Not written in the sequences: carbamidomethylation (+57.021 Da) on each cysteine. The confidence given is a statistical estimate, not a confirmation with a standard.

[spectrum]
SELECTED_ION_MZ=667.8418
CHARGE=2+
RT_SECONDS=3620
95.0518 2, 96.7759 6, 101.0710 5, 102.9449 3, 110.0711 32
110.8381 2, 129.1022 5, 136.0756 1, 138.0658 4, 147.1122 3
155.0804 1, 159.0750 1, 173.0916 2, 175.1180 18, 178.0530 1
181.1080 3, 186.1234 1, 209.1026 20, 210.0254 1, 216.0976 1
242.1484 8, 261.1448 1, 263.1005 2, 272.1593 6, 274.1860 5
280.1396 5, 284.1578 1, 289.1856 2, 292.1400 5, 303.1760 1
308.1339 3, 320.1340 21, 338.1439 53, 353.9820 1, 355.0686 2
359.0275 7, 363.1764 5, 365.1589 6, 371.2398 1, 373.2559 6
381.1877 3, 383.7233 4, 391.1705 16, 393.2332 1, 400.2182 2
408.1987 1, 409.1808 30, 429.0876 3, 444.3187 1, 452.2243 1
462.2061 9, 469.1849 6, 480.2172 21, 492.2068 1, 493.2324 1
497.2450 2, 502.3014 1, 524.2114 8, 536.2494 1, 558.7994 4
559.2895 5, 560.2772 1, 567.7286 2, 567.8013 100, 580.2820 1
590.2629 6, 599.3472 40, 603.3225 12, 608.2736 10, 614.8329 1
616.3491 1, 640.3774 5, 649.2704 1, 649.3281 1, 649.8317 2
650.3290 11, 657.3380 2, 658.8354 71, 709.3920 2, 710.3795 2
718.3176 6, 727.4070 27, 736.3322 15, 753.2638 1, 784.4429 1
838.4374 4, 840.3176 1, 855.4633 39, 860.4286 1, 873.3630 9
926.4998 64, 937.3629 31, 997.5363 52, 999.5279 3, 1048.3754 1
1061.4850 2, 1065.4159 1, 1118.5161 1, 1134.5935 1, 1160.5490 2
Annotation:
175.1180	y1
274.1860	y2
373.2559	y3
599.3472	y5
727.4070	y6
855.4633	y7
926.4998	y8
997.5363	y9
1134.5935	y10
567.8013	y10(2+)
603.3225	y11(2+)
338.1439	b3
409.1808	b4
480.2172	b5
608.2736	b6
736.3322	b7
1061.4850	b10
709.3920	y6-18
710.3795	y6-17
838.4374	y7-17
558.7994	y10-18(2+)
559.2895	y10-17(2+)
320.1340	b3-18
391.1705	b4-18
462.2061	b5-18
590.2629	b6-18
718.3176	b7-18
173.0916	a2
381.1877	a4
452.2243	a5
580.2820	a6
658.8354	parent-18(2+)
181.1080	internal AH-28
209.1026	internal AH
280.1396	internal AHA
408.1987	internal HAAQ
101.0710	immonium Q
110.0711	immonium H
What it could be:
1. EAHAAQQPEVVR	near certain
Mods: none
Monoisotopic mass: 1333.6739 Da
Error: -3.6 ppm
Matched intensity: 78%
Bonds covered: 10 of 11
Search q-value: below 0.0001

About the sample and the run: The sample: organism: Synechococcus; treatment: cyanophage infection. The proteins were cleaved with trypsin. Instrument used: Q Exactive. Fragmentation used: HCD.